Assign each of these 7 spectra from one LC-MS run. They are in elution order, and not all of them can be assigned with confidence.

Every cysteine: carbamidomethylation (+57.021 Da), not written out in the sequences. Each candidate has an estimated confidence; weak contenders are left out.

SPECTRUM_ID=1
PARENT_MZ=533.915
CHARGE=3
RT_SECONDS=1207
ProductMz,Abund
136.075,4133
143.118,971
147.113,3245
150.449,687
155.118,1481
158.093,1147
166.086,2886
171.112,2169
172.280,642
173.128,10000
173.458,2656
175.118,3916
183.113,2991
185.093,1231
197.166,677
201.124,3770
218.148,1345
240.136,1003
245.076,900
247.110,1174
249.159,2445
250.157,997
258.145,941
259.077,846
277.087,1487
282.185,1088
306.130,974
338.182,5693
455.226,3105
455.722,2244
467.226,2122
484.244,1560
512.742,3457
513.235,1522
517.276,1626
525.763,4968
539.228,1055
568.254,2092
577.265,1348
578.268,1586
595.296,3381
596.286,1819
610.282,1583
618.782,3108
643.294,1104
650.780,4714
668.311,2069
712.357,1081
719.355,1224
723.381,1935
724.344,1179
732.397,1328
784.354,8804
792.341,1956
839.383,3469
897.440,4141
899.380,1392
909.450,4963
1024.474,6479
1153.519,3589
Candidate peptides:
1. VTVM(ox)EN(deam)GEKQEYR (99%)
Order not fixed by the main ion series: V1-T2, G7-E8, K9-Q10
Explained peaks: [(136.075, "imm(Y)"), (158.093, "y1-NH3"), (173.128, "a2"), (175.118, "y1"), (183.113, "b2-H2O"), (201.124, "b2"), (240.136, "int EK-H2O"), (245.076, "int EN(deam)"), (247.110, "int VM(ox)"), (258.145, "int EK"), (259.077, "int M(ox)E-H2O"), (277.087, "int M(ox)E"), (282.185, "b3-H2O"), (338.182, "y2"), (455.226, "y7 2+"), (467.226, "y3"), (512.742, "y8 2+"), (568.254, "y9-H2O 2+"), (577.265, "y9 2+"), (578.268, "y4-NH3"), (618.782, "y10-CH4SO 2+"), (650.780, "y10 2+"), (723.381, "y5"), (909.450, "y7"), (1024.474, "y8"), (1153.519, "y9")]

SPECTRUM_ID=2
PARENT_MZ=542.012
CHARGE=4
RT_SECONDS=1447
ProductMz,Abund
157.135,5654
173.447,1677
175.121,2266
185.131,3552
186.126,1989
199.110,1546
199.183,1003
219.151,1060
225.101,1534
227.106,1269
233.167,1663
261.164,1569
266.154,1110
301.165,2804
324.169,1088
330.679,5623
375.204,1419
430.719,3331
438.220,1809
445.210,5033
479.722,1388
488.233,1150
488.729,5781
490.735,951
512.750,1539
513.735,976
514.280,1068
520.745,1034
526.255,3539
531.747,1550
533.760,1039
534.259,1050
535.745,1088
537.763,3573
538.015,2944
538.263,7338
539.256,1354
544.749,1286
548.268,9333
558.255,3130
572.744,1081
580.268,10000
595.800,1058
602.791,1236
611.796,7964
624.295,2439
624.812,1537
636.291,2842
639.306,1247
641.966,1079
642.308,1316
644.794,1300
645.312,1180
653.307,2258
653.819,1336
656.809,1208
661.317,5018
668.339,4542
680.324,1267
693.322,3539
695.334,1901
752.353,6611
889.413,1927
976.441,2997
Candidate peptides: unassigned

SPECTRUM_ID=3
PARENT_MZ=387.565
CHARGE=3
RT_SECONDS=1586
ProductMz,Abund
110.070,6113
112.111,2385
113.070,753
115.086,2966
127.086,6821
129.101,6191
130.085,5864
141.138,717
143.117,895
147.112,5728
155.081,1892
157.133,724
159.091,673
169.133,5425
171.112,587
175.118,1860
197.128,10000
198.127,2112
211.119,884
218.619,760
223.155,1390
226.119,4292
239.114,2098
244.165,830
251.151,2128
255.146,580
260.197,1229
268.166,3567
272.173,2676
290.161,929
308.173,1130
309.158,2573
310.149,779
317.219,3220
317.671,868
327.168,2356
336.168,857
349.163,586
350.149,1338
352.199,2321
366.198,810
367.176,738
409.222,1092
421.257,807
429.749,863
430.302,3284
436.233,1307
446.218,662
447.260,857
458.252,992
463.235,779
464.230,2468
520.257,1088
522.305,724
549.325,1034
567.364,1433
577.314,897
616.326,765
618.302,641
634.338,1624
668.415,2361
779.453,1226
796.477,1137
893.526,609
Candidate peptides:
1. (+26)-LGAPQTHLGLK (85%)
Order not fixed by the main ion series: L1-G2
Explained peaks: [(110.070, "imm(H)"), (112.111, "a1"), (129.101, "y1-H2O"), (130.085, "y1-NH3"), (143.117, "int LG-CO"), (147.112, "y1"), (169.133, "a2"), (171.112, "int LG"), (197.128, "b2"), (211.119, "int TH-CO"), (223.155, "int HL-CO"), (226.119, "int PQ"), (239.114, "int TH"), (251.151, "int HL"), (260.197, "y2"), (268.166, "b3"), (308.173, "int HLG"), (309.158, "int PQT-H2O"), (317.219, "y3"), (327.168, "int PQT"), (349.163, "int QTH-H2O"), (352.199, "int THL"), (366.198, "b7 2+"), (367.176, "int QTH"), (409.222, "int THLG"), (421.257, "int HLGL"), (430.302, "y4"), (447.260, "y8 2+"), (464.230, "int PQTH"), (567.364, "y5"), (577.314, "int PQTHL"), (668.415, "y6"), (779.453, "y7-NH3"), (796.477, "y7"), (893.526, "y8")]

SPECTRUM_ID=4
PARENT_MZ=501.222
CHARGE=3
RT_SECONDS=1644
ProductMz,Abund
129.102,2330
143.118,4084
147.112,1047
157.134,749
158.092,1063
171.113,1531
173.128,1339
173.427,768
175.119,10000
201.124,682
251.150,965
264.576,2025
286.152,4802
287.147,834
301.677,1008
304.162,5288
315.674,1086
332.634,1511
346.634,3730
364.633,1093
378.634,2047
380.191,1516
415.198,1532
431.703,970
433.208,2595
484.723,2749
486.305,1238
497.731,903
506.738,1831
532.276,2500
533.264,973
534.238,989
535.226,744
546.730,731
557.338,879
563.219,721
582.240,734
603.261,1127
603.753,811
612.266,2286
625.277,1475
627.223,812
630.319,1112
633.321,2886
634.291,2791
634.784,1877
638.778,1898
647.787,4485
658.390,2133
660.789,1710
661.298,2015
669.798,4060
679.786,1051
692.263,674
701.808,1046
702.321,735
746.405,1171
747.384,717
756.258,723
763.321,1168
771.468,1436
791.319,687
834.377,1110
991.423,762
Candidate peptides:
1. VAGM(ox)DVELTVEER and a calcium ion in place of two protons (+37.947 Da), position not fixed by the fragments (90%)
Explained peaks: [(143.118, "a2"), (158.092, "y1-NH3"), (171.113, "b2"), (175.119, "y1"), (286.152, "y2-H2O"), (304.162, "y2"), (415.198, "y3-H2O"), (433.208, "y3"), (532.276, "y4"), (563.219, "b6-CH4SO"), (627.223, "b6"), (633.321, "y5"), (669.798, "y12-CH4SO 2+"), (692.263, "b7-CH4SO"), (701.808, "y12 2+"), (746.405, "y6"), (756.258, "b7")]

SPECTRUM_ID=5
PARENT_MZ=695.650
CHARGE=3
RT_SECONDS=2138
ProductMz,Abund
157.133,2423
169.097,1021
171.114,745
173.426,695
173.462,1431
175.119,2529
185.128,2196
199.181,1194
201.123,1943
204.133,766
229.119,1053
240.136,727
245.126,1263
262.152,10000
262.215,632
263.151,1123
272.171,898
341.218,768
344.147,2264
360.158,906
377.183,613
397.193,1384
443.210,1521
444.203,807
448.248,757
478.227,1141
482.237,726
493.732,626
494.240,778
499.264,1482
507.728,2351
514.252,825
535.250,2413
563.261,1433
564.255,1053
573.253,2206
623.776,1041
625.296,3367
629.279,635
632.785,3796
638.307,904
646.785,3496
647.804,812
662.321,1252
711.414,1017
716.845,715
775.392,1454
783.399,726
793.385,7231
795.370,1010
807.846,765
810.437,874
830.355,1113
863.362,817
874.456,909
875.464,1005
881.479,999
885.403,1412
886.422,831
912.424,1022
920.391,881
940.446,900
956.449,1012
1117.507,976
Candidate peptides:
1. LALEKYEEMFPAFTDSR plus a calcium ion in place of two protons (+37.947 Da), site not determined (90%)
Explained peaks: [(157.133, "a2"), (169.097, "int PA"), (175.119, "y1"), (185.128, "b2"), (245.126, "y2-NH3"), (262.152, "y2"), (360.158, "y3-NH3"), (377.183, "y3"), (397.193, "y7 2+"), (443.210, "b7 2+"), (478.227, "y4"), (507.728, "b8 2+"), (573.253, "b9 2+"), (625.296, "y5"), (646.785, "b10 2+"), (793.385, "y7"), (795.370, "b13-H2O 2+"), (885.403, "b7"), (940.446, "y8")]

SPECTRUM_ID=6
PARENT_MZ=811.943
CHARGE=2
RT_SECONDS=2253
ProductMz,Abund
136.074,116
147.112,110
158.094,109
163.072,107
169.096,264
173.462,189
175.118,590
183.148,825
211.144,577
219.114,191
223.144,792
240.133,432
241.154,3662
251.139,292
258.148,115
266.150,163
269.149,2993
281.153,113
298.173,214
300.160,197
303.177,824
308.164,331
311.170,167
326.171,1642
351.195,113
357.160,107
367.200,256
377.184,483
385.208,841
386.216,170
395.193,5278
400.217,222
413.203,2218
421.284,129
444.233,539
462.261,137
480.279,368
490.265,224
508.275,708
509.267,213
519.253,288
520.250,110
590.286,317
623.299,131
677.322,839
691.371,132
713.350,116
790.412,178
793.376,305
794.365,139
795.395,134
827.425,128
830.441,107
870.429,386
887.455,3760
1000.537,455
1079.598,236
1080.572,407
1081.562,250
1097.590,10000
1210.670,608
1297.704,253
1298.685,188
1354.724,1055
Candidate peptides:
1. (+26)-ELGSLPLPLSASEQR (85%)
Order not fixed by the main ion series: E1-L2, S12-E13
Explained peaks: [(158.094, "y1-NH3"), (175.118, "y1"), (183.148, "int LP-CO"), (211.144, "int LP"), (241.154, "a2"), (251.139, "b2-H2O"), (269.149, "b2"), (298.173, "a3"), (303.177, "y2"), (308.164, "b3-H2O"), (326.171, "b3"), (385.208, "a4"), (395.193, "b4-H2O"), (413.203, "b4"), (444.233, "y8 2+"), (508.275, "b5-H2O"), (519.253, "y4"), (590.286, "y5"), (677.322, "y6"), (790.412, "y7"), (870.429, "y8-NH3"), (887.455, "y8"), (1000.537, "y9"), (1079.598, "y10-H2O"), (1080.572, "y10-NH3"), (1097.590, "y10"), (1210.670, "y11"), (1297.704, "y12"), (1354.724, "y13")]

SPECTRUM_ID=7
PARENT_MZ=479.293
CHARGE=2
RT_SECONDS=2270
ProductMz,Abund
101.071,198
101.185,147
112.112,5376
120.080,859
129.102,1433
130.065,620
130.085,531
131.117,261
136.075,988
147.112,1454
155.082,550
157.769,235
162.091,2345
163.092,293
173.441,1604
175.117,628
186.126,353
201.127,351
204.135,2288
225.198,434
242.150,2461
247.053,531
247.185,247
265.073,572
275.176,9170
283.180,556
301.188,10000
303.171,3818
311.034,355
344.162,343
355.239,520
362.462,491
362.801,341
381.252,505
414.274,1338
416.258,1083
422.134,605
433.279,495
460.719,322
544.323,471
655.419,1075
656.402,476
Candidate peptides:
1. (+26)-YLLQLPGK (90%)
Order not fixed by the main ion series: Y1-L2
Explained peaks: [(101.071, "imm(Q)"), (129.102, "y1-H2O"), (130.085, "y1-NH3"), (136.075, "imm(Y)"), (147.112, "y1"), (155.082, "int PG"), (162.091, "a1"), (163.092, "a1 isotope"), (186.126, "y2-H2O"), (204.135, "y2"), (242.150, "int LQ"), (275.176, "a2"), (283.180, "y3-H2O"), (301.188, "y3"), (303.171, "b2"), (355.239, "int LLQ"), (414.274, "y4"), (416.258, "b3"), (544.323, "b4"), (655.419, "y6")]

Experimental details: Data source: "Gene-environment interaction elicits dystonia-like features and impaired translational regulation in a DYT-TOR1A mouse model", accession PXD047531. Sample: Mus musculus. Recorded for this sample: material: cerebral cortex; treatment: naive (no nerve injury); fraction: 5. The digestion used trypsin. The measurements used Orbitrap Fusion as the mass spectrometer and HCD for fragmentation.